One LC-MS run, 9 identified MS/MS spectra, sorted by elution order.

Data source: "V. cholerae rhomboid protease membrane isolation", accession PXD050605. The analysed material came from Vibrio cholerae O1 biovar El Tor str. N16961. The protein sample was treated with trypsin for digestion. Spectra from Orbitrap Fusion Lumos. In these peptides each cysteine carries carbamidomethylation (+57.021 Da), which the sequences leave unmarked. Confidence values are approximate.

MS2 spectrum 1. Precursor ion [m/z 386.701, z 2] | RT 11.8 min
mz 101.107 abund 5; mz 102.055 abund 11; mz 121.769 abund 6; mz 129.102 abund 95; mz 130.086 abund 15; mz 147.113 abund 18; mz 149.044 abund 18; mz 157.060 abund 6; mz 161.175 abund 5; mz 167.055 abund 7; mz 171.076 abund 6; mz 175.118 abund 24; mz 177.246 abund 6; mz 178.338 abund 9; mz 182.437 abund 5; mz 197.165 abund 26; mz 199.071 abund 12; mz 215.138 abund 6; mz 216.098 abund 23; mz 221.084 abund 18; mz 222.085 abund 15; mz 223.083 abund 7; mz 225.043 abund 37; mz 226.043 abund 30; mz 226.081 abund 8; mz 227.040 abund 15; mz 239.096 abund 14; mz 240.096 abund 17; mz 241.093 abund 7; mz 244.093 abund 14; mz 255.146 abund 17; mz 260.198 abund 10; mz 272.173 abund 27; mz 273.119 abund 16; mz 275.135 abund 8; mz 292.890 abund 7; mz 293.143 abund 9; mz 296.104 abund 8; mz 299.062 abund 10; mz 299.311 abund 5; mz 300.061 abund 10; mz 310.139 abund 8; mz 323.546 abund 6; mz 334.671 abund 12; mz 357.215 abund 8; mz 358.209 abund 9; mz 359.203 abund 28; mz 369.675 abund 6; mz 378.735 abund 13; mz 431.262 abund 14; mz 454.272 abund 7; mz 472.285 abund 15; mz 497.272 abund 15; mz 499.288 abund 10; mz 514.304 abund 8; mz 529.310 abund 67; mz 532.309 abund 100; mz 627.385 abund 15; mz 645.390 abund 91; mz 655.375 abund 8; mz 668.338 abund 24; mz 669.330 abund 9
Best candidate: NEGLSPR
Confidence: 99%
What each peak is: y1 at 175.118; y2 at 272.173; y3 at 359.203; y4 at 472.285; y5 at 529.310; b2 at 244.093; y2-17 at 255.146; y4-18 at 454.272; b2-18 at 226.081; a2 at 216.098; a3 at 273.119; imm E at 102.055

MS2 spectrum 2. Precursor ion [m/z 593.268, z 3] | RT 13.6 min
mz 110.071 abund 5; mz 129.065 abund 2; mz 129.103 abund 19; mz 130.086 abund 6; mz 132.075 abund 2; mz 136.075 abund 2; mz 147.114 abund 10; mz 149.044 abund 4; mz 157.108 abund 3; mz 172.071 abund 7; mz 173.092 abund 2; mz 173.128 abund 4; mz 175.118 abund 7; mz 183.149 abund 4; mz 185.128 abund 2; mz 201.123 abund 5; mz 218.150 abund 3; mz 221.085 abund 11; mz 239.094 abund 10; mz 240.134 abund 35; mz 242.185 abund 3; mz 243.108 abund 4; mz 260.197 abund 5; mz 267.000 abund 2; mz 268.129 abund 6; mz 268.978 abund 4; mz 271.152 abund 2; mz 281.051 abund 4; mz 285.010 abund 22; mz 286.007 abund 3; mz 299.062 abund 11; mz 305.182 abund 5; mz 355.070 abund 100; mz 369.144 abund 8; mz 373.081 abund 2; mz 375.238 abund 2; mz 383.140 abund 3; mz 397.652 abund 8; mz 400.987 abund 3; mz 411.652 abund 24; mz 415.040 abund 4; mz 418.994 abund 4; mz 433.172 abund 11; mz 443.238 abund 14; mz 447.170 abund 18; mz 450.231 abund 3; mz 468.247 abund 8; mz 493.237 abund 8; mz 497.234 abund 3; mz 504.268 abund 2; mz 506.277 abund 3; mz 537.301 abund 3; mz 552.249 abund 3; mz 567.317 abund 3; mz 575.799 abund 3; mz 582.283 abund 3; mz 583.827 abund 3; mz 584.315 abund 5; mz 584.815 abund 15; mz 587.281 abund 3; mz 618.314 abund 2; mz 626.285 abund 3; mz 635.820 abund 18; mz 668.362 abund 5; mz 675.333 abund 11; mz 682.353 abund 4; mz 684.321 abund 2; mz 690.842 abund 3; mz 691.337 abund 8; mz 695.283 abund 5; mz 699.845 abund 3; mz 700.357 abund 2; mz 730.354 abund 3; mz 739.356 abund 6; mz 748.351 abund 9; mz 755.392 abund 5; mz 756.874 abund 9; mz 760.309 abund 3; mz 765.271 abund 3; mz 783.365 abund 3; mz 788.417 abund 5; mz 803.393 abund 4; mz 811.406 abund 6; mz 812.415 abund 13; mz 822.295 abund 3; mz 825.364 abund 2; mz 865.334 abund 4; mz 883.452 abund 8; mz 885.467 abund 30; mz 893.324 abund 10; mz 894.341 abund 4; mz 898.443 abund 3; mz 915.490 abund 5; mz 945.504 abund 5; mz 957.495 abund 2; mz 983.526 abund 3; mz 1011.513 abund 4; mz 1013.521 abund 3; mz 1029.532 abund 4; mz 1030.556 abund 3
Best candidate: AGSHDCHGAPLGNDEIK
Confidence: 99%
What each peak is: y1 at 147.114; y2 at 260.197; y4 at 504.268; y5 at 618.314; y6 at 675.333; y7 at 788.417; y8 at 885.467; y8^2+ at 443.238; y10 at 1013.521; y11^2+ at 575.799; y15^2+ at 825.364; b2 at 129.065; b7 at 765.271; b7^2+ at 383.140; b8 at 822.295; b8^2+ at 411.652; b9 at 893.324; b9^2+ at 447.170; b14^2+ at 695.283; y1-18 at 129.103; y1-17 at 130.086; y2-18 at 242.185; a9 at 865.334; internal-PLGND at 497.234; imm H at 110.071
Likely also present: RNPTGGVESLR, charge 2, m/z 593.32; its peaks: y1 at 175.118; b2 at 271.152; y3 at 375.238; b8 at 811.406; b9 at 898.443; y9 at 915.490; y10 at 1029.532

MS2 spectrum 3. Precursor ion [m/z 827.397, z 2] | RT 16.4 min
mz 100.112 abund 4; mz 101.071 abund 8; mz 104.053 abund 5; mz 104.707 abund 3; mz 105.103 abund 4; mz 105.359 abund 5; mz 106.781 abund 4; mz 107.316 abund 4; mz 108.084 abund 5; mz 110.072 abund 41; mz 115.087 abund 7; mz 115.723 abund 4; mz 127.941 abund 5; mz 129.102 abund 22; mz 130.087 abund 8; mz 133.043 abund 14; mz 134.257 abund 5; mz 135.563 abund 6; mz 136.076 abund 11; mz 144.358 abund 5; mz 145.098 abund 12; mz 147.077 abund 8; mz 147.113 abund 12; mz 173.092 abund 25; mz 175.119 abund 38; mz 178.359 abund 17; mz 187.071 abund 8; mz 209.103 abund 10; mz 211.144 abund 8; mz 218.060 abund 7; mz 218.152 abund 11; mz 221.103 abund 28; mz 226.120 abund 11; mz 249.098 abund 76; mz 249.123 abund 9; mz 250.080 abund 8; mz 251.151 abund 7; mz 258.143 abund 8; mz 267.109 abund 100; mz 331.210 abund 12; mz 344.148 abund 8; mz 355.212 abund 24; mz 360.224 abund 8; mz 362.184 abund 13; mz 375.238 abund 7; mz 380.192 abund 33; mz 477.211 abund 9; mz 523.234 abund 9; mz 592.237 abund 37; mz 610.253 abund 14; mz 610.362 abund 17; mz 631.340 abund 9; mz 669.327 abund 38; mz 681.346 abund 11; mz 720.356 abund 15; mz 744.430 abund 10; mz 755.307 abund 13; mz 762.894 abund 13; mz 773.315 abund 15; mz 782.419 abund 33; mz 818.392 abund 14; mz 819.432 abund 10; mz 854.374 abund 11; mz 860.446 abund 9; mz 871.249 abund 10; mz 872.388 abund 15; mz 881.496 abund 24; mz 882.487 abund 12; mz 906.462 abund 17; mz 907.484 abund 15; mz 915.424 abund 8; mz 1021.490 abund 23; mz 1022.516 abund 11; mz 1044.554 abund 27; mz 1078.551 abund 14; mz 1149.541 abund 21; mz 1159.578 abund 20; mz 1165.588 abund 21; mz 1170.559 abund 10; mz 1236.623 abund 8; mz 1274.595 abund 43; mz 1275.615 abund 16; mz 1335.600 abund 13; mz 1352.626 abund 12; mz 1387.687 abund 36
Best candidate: EHLDDYVIGQEHAK
Confidence: 99%
What each peak is: y1 at 147.113; y2 at 218.152; y3 at 355.212; y6 at 669.327; y7 at 782.419; y8 at 881.496; y9 at 1044.554; y10 at 1159.578; y11 at 1274.595; y12 at 1387.687; y13^2+ at 762.894; b2 at 267.109; b3 at 380.192; b5 at 610.253; b6 at 773.315; b7 at 872.388; b10 at 1170.559; y1-18 at 129.102; y1-17 at 130.087; b2-18 at 249.098; b3-18 at 362.184; b4-18 at 477.211; b5-18 at 592.237; b6-18 at 755.307; b7-18 at 854.374; precursor-18^2+ at 818.392; internal-HA at 209.103; internal-HL at 251.151; internal-LDD at 344.148; imm Q at 101.071; imm H at 110.072; imm Y at 136.076

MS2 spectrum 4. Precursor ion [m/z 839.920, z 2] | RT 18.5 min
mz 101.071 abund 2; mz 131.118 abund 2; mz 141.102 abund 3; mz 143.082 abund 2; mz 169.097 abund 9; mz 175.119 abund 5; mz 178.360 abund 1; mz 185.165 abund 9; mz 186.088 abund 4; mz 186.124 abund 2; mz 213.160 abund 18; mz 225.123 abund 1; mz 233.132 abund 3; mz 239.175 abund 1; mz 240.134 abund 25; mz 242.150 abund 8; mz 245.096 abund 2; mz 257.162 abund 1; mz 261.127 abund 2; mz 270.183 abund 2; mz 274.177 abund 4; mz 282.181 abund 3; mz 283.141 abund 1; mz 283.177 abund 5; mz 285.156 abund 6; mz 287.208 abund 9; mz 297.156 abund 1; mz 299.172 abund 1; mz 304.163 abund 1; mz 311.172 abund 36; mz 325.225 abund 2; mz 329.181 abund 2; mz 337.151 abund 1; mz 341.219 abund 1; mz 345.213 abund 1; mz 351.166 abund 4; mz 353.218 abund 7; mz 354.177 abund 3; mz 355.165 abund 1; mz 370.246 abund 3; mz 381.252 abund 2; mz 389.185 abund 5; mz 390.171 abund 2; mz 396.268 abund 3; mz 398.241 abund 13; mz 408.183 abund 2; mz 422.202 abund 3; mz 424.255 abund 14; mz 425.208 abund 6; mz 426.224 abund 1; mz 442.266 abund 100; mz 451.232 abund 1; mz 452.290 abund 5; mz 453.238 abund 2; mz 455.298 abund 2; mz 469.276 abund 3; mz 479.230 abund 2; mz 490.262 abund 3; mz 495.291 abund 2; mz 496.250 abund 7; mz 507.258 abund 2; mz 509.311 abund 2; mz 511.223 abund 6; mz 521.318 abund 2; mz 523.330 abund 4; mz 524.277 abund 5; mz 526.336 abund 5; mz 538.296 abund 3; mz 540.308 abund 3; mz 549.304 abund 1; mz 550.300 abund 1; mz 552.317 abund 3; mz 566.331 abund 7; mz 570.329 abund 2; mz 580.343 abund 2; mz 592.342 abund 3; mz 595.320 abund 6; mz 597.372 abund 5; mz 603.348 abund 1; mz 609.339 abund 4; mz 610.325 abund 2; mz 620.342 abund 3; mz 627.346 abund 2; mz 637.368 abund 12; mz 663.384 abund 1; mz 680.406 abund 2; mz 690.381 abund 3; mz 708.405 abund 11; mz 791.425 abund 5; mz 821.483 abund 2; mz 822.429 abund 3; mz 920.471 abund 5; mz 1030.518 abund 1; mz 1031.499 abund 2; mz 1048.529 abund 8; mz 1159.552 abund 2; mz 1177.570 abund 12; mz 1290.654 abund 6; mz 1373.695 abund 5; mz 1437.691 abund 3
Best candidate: LQM[+15.9949]IEQETSLSVER
Confidence: 90%
What each peak is: y1 at 175.119; y2 at 304.163; y4 at 490.262; y5 at 603.348; y6 at 690.381; y7 at 791.425; y8 at 920.471; y9 at 1048.529; y10 at 1177.570; y11 at 1290.654; y12 at 1437.691; b2 at 242.150; b3 at 389.185; y9-18 at 1030.518; y9-17 at 1031.499; y10-18 at 1159.552; y12-64 at 1373.695; b2-17 at 225.123; imm Q at 101.071

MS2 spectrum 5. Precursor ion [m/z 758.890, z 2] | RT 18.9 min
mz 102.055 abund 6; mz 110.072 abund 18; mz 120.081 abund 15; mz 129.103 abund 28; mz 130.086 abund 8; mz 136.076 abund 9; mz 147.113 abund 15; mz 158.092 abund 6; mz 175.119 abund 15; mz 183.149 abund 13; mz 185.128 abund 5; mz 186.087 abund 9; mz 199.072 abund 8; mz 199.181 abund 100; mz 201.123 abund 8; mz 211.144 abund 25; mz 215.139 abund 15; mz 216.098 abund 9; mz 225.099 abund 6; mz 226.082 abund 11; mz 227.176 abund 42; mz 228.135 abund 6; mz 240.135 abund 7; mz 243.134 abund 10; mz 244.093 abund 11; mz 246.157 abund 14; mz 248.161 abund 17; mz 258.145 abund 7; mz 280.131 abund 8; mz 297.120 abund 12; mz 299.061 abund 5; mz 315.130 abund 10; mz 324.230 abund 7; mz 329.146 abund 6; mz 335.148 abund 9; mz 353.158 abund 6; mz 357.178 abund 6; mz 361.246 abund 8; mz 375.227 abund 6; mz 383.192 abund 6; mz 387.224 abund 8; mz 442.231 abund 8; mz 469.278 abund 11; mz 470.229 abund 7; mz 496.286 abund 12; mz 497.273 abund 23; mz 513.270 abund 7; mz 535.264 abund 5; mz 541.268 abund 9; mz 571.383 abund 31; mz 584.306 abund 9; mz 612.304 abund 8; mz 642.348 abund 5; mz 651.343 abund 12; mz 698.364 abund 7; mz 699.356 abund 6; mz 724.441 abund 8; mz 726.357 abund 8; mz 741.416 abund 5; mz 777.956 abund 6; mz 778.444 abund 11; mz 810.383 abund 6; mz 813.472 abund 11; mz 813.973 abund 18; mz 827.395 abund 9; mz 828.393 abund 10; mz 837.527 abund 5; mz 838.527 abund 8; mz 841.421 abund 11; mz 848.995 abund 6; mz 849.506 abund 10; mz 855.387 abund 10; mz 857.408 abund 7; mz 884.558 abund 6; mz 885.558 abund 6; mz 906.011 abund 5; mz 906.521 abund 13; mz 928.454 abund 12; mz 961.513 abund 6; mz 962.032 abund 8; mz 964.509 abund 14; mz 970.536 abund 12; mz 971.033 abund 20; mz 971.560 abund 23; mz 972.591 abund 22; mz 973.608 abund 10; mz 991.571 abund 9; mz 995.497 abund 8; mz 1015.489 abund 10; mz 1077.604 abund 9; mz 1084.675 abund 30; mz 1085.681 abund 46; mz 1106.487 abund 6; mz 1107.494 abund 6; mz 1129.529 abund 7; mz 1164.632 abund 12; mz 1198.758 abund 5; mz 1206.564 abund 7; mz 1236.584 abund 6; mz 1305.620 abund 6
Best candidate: SQHSIGSLNAFVEK
Confidence: 90%
What each peak is: y1 at 147.113; y3 at 375.227; y9 at 964.509; y10 at 1077.604; y11 at 1164.632; y12^2+ at 651.343; b2 at 216.098; b3 at 353.158; b10 at 995.497; y1-18 at 129.103; y1-17 at 130.086; y2-18 at 258.145; y12-18^2+ at 642.348; b2-17 at 199.072; b3-18 at 335.148; b5-18 at 535.264; b12-18^2+ at 612.304; imm E at 102.055; imm H at 110.072; imm F at 120.081

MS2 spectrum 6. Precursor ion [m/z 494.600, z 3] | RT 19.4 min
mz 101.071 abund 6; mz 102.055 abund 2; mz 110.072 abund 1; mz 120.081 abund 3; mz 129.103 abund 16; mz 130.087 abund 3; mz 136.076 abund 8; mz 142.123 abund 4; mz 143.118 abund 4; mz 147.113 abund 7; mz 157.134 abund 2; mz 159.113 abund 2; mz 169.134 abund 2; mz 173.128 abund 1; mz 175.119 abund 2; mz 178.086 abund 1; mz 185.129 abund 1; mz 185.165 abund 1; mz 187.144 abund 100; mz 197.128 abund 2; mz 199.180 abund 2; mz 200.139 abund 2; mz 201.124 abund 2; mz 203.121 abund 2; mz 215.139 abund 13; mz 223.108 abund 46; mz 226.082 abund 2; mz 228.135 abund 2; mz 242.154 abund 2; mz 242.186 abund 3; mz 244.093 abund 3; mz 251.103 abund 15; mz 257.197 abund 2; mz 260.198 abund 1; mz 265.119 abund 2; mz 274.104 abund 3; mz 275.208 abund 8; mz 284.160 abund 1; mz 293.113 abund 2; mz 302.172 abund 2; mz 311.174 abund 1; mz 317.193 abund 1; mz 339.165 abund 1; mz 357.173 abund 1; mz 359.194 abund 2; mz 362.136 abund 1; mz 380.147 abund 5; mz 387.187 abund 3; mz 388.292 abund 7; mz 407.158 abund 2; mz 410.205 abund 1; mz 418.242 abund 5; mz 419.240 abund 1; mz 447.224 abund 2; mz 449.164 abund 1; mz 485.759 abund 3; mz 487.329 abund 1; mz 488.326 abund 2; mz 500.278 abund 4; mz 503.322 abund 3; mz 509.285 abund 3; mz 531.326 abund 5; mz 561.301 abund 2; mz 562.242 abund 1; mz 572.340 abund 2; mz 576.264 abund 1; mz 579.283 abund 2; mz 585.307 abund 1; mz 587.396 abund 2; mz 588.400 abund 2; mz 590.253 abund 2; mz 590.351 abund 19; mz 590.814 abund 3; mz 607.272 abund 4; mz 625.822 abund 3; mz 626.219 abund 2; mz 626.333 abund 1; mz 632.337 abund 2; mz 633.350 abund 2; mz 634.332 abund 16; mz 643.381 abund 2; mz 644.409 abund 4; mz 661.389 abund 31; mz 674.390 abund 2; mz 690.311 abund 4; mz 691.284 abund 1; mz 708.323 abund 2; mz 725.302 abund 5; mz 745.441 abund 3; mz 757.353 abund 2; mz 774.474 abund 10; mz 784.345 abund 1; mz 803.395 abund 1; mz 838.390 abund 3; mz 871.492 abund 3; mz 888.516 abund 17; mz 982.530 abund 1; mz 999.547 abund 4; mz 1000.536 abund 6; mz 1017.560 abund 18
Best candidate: TISYENLASDIKK
Confidence: 99%
What each peak is: y1 at 147.113; y2 at 275.208; y3 at 388.292; y4 at 503.322; y5 at 590.351; y6 at 661.389; y7 at 774.474; y8 at 888.516; y9 at 1017.560; y9^2+ at 509.285; y10^2+ at 590.814; y11^2+ at 634.332; b2 at 215.139; b3 at 302.172; b6 at 708.323; y1-18 at 129.103; y1-17 at 130.087; y2-18 at 257.197; y5-18 at 572.340; y6-18 at 643.381; y8-17 at 871.492; y9-18 at 999.547; y9-17 at 1000.536; y9-18^2+ at 500.278; y11-17^2+ at 625.822; b2-18 at 197.128; b3-18 at 284.160; b4-18 at 447.224; b5-18 at 576.264; b6-18 at 690.311; b7-18 at 803.395; a2 at 187.144; internal-LA-28 at 157.134; internal-IS-28 at 173.128; internal-LA at 185.129; internal-NL-28 at 200.139; internal-IS at 201.124; internal-SY-28 at 223.108; internal-EN-18 at 226.082; internal-NL at 228.135; internal-IK at 242.186; internal-EN at 244.093; internal-SY at 251.103; internal-YE-28 at 265.119; internal-ASD at 274.104; internal-YE at 293.113; internal-SYE-18 at 362.136; internal-SYE at 380.147; internal-LASD at 387.187; internal-YEN at 407.158; imm E at 102.055; imm Y at 136.076

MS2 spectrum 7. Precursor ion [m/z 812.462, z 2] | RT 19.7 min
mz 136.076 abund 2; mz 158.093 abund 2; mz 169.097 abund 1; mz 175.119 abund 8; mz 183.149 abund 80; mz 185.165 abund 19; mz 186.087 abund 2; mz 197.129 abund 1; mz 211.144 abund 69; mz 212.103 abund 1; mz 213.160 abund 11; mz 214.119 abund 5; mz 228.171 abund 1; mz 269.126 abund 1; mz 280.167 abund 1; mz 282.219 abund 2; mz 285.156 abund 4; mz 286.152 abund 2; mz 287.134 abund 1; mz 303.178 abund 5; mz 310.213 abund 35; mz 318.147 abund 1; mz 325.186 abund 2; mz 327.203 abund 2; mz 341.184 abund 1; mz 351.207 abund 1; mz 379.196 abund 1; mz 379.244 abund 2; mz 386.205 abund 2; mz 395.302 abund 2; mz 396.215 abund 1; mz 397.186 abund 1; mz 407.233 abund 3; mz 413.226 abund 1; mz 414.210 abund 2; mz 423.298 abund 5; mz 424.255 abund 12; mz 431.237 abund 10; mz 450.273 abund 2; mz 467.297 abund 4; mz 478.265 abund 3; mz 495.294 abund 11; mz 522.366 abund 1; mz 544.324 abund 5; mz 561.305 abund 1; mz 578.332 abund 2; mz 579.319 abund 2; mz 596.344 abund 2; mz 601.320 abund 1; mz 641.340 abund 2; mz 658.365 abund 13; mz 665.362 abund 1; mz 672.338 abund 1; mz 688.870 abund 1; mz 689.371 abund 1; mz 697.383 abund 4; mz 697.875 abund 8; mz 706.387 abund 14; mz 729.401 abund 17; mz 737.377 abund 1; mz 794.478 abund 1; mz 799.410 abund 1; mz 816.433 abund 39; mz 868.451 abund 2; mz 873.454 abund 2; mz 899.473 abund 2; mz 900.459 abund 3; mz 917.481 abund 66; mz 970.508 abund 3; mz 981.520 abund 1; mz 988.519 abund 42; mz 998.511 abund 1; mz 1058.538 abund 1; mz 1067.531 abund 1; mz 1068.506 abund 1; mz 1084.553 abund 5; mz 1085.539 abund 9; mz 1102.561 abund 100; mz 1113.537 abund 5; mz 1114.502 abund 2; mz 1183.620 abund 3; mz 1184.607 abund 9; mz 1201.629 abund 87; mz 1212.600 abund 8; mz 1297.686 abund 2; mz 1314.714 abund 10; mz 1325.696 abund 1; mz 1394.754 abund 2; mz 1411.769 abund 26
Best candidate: LVPIVNATSANIQQR
Confidence: 99%
What each peak is: y1 at 175.119; y2 at 303.178; y3 at 431.237; y4 at 544.324; y5 at 658.365; y6 at 729.401; y7 at 816.433; y8 at 917.481; y9 at 988.519; y10 at 1102.561; y11 at 1201.629; y11^2+ at 601.320; y12 at 1314.714; y13 at 1411.769; y13^2+ at 706.387; b2 at 213.160; b3 at 310.213; b4 at 423.298; b5 at 522.366; y1-17 at 158.093; y2-17 at 286.152; y3-18 at 413.226; y3-17 at 414.210; y5-17 at 641.340; y7-17 at 799.410; y8-18 at 899.473; y8-17 at 900.459; y9-18 at 970.508; y10-18 at 1084.553; y10-17 at 1085.539; y11-18 at 1183.620; y11-17 at 1184.607; y12-17 at 1297.686; y13-18^2+ at 697.383; y13-17^2+ at 697.875; a2 at 185.165; a3 at 282.219; a4 at 395.302; internal-PI-28 at 183.149; internal-NA at 186.087; internal-VP at 197.129; internal-PI at 211.144; internal-VN at 214.119; internal-NAT-18 at 269.126; internal-VNA at 285.156; internal-NAT at 287.134; internal-IVN at 327.203; internal-VNAT at 386.205; internal-PIVN at 424.255; internal-PIVNA at 495.294; internal-PIVNAT at 596.344

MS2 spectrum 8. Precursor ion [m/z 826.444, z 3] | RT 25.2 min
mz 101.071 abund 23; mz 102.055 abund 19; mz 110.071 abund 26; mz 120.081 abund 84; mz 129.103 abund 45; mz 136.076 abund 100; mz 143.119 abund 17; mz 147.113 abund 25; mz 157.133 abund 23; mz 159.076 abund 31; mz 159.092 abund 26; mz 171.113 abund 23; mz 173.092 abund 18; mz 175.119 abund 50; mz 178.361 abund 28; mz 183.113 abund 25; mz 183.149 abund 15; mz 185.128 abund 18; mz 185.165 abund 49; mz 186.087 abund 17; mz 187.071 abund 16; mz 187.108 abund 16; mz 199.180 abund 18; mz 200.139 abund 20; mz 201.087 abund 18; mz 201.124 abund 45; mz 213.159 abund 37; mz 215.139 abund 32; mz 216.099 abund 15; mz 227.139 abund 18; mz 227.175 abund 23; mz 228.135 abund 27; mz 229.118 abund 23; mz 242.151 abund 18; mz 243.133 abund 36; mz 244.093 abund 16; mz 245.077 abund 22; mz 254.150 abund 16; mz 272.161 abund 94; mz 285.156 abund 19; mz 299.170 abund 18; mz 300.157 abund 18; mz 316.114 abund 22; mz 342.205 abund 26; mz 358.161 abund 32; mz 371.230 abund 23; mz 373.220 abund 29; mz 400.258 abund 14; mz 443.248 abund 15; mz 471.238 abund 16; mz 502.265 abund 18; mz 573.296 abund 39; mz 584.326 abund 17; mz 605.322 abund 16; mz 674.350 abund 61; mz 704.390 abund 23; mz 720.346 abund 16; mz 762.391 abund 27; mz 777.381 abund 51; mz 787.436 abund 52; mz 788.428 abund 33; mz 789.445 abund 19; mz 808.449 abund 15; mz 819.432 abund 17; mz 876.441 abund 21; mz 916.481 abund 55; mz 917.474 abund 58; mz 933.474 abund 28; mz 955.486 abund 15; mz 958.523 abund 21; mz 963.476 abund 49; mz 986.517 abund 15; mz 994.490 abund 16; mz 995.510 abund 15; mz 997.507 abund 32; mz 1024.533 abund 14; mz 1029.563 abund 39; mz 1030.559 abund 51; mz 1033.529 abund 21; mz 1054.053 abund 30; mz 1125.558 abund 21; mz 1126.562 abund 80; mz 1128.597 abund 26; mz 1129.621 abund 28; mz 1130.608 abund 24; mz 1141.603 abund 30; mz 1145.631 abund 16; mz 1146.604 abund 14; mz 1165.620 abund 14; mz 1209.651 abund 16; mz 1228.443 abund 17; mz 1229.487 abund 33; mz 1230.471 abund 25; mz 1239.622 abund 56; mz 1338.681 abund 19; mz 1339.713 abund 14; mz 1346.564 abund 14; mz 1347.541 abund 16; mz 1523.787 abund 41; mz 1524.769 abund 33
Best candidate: SALVLEDLIGQVLYSVGGGSDKEK
Confidence: 99%
What each peak is: y1 at 147.113; y7 at 720.346; y8 at 777.381; y9 at 876.441; y10 at 963.476; y12 at 1239.622; y13 at 1338.681; y15 at 1523.787; y15^2+ at 762.391; y19^2+ at 997.507; y20^2+ at 1054.053; b2 at 159.076; b3 at 272.161; b4 at 371.230; y1-18 at 129.103; b3-18 at 254.150; internal-GQV at 285.156; internal-IGQ at 299.170; internal-VLE at 342.205; internal-LED at 358.161; imm Q at 101.071; imm E at 102.055; imm Y at 136.076
Likely also present: HSIM[+15.9949]ENQMDGSVVLEITAETPR, charge 3, m/z 825.06; its peaks: y1 at 175.119; y3 at 373.220; y4 at 502.265; y5 at 573.296; y6 at 674.350; y7 at 787.436; y8 at 916.481; y9 at 1029.563

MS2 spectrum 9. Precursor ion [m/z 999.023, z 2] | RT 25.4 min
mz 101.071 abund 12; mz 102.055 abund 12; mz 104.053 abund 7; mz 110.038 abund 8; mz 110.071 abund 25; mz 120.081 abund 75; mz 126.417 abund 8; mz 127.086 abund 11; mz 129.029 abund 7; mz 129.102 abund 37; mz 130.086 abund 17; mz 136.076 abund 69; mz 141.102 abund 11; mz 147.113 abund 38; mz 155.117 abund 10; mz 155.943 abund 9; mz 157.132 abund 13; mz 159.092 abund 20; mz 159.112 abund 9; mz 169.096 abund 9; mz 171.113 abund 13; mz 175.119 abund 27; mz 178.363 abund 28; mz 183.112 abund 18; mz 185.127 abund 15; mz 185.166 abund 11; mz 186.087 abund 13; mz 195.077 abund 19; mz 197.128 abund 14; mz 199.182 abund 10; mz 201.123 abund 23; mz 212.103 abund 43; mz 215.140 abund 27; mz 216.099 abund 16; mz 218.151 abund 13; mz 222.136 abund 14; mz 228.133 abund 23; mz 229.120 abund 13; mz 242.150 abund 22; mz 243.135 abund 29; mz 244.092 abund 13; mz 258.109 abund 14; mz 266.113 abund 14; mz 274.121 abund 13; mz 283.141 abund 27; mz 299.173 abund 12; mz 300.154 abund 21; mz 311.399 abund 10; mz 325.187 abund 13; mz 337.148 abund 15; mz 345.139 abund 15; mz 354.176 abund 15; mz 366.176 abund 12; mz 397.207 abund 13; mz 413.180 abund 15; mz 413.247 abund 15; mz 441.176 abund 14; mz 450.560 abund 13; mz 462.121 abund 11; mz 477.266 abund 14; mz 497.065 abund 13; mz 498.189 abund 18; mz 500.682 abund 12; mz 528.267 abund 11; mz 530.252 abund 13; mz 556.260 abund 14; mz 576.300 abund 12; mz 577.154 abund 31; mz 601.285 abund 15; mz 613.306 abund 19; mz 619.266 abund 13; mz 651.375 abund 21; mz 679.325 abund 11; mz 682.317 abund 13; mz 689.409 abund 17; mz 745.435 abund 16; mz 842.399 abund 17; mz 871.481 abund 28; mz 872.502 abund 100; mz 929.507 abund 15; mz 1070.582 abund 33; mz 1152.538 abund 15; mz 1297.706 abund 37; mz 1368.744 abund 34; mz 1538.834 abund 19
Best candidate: DGSGAAGLAGAVAYFVLSATAK
Confidence: 90%
What each peak is: y1 at 147.113; y2 at 218.151; y5 at 477.266; y7 at 689.409; y10 at 1070.582; y13 at 1297.706; y14 at 1368.744; y16 at 1538.834; y1-18 at 129.102; y1-17 at 130.086; y2-17 at 201.123; b6-18 at 441.176; b7-18 at 498.189; b9-18 at 682.317; internal-SGA at 216.099; internal-GAV at 228.133; internal-AGL at 242.150; imm F at 120.081; imm Y at 136.076